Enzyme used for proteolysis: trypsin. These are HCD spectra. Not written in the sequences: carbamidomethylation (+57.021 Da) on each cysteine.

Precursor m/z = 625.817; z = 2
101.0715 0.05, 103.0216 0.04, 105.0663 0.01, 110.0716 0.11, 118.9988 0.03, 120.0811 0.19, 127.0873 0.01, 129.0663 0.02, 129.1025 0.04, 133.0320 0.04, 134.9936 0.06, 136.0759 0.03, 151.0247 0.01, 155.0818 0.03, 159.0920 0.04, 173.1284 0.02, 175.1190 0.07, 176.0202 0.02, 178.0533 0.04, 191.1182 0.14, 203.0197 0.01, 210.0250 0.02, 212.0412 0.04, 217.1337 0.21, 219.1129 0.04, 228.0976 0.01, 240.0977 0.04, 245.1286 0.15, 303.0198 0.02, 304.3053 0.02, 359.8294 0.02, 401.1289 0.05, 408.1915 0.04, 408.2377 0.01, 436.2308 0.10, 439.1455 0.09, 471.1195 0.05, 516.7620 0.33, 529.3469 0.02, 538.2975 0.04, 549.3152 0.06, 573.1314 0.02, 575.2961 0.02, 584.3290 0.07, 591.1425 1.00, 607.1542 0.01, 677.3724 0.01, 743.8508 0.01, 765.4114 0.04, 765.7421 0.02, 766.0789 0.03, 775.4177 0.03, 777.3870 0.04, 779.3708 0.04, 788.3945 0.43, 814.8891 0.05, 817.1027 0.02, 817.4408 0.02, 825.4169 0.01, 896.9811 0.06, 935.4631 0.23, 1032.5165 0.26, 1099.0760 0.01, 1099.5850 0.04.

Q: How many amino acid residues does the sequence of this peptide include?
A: Length: 10 residues.

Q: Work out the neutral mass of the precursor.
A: 1249.619 Da, where the mass equals 2 times (m/z − 1.00728).

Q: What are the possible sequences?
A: AFPFYSSYLR
Match confidence: very high, 99%

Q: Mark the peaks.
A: 175.1190 = y1 +R, 538.2975 = y4 +SYL, 788.3945 = y6 +YS, 935.4631 = y7 +F, 1032.5165 = y8 +P, 516.7620 = y8 2+, 219.1129 = b2 +AF, 191.1182 = a2, 408.1915 = int. PFY, 120.0811 = Imm-F, 136.0759 = Imm-Y

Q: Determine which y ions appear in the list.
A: y1, y4, y6, y7 and y8.

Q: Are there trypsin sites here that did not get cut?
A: It has none.

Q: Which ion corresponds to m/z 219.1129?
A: m/z 219.1129 = b2; the first 2 residues (AF), charge 1+.